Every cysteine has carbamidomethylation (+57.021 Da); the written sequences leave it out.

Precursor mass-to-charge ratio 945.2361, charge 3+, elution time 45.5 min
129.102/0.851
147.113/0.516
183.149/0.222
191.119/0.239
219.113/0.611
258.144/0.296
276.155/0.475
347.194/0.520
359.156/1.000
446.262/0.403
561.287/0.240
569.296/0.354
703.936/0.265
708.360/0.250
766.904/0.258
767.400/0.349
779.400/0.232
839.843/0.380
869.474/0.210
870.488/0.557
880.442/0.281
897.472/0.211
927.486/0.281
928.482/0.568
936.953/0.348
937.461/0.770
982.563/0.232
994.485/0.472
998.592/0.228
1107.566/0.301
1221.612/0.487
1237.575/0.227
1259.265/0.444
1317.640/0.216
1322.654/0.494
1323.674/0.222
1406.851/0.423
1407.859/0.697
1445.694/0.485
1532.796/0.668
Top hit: AFVPLKGGSDTLIKPVLVKPEGVLVEK - uncertain
Neutral mass: 2832.686 Da
Interpreted peaks: 129.102: y1-18; 147.113: y1; 191.119: a2; 219.113: b2; 258.144: y2-18; 276.155: y2; 703.936: y13^2; 870.488: y8; 998.592: y9; 1406.851: y13; 1407.859: y13 isotope
Apparently also in the isolation window: KDDPLTNLNTAFDVAEK, charge 2, m/z 945.97; its peaks: 347.194: y3; 359.156: b3; 446.262: y4; 561.287: y5; 569.296: b5; 708.360: y6; 880.442: y8; 897.472: b8; 994.485: y9; 1107.566: y10; 1221.612: y11; 1322.654: y12; 1445.694: b13; 1532.796: y14

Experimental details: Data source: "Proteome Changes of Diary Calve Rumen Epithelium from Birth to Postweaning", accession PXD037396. Source organism: Bos taurus. Sample details: strain: Holstein; material: rumen epithelium. Enzyme used for proteolysis: trypsin. The spectra come from Q Exactive HF, and fragmentation was by HCD.